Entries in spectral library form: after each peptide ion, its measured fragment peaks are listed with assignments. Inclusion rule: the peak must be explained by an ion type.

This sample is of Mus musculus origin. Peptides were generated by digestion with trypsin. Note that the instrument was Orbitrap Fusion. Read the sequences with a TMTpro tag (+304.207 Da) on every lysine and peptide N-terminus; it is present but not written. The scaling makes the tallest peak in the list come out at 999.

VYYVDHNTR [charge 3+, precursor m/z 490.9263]
110.071/208 (immonium H),
136.076/999 (immonium Y),
175.120/102 (y1),
264.139/86 (y4^2+),
276.167/82 (y2),
305.215/163 (tag ion),
390.210/147 (y3),
404.284/689 (b1),
527.270/604 (y4),
567.348/422 (b2),
642.297/327 (y5),
730.411/141 (b3),
741.366/147 (y6),
904.430/113 (y7)
Confidence: 0.99

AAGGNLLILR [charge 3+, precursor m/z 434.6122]
115.050/34 (int GG),
158.093/187 (y1-17),
172.072/54 (int GN),
175.119/612 (y1),
199.181/301 (int LL-28),
227.176/239 (int LL),
271.177/320 (y2-17),
288.204/307 (y2),
305.216/166 (tag ion),
348.258/133 (a1),
376.253/593 (b1),
384.261/72 (y3-17),
401.289/999 (y3),
419.295/55 (a2),
447.290/361 (b2),
504.312/454 (b3),
514.373/646 (y4),
533.340/47 (a4),
561.334/452 (b4),
627.459/126 (y5),
647.382/167 (a5),
675.377/658 (b5)
Confidence: 0.99

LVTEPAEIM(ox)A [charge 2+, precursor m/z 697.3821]
141.103/108 (int PA-28),
169.098/134 (int PA),
173.092/470 (y2-64),
201.087/76 (int AE),
219.080/65 (y2-18),
237.091/485 (y2),
261.127/139 (int IM(ox)),
286.177/82 (y3-64),
298.141/321 (int EPA),
305.216/126 (tag ion),
314.171/30 (int AEI),
350.176/78 (y3),
390.305/179 (a1),
411.225/72 (int PAEI),
418.300/507 (b1),
489.373/43 (a2),
517.368/436 (b2),
600.406/119 (b3-18),
618.416/278 (b3),
719.465/162 (a4),
729.448/127 (b4-18),
747.459/999 (b4),
844.507/36 (b5),
915.549/176 (b6),
1016.595/51 (a7),
1044.591/277 (b7)
Confidence: 0.99

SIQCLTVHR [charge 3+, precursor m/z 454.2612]
110.071/231 (immonium H),
158.093/59 (y1-17),
175.119/449 (y1),
206.127/34 (y3^2+),
237.135/63 (int VH),
294.168/38 (y2-18),
295.152/177 (y2-17),
305.215/128 (tag ion),
312.179/186 (y2),
338.183/39 (int TVH),
364.253/156 (a1),
392.247/999 (b1),
394.221/31 (y3-17),
411.247/206 (y3),
477.337/159 (a2),
487.321/105 (b2-18),
495.268/42 (y4-17),
505.332/528 (b2),
512.295/432 (y4),
605.396/38 (a3),
625.380/115 (y5),
633.391/161 (b3),
708.405/51 (a4),
710.377/25 (y6-18),
711.360/37 (y6-17),
728.389/226 (y6),
736.400/149 (b4),
839.421/80 (y7-17),
856.447/51 (y7)
Confidence: 0.99

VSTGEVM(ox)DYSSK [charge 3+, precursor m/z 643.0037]
136.076/298 (immonium Y),
362.138/152 (int VM(ox)D),
376.289/191 (a1),
404.284/168 (b1),
451.322/342 (y1),
538.354/287 (y2),
592.363/146 (b3),
625.386/507 (y3),
649.385/205 (b4),
750.436/165 (a5),
778.429/999 (b5),
877.498/322 (b6),
903.478/120 (y5)
Confidence: 0.99

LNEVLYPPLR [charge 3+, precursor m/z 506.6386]
136.076/439 (immonium Y),
175.119/154 (y1),
241.659/120 (y4^2+),
305.215/224 (tag ion),
418.300/188 (b1),
465.284/166 (y4-17),
482.310/813 (y4),
532.343/557 (b2),
633.391/259 (a3),
645.374/261 (y5),
661.386/999 (b3),
758.458/276 (y6),
760.455/436 (b4)
Confidence: 0.99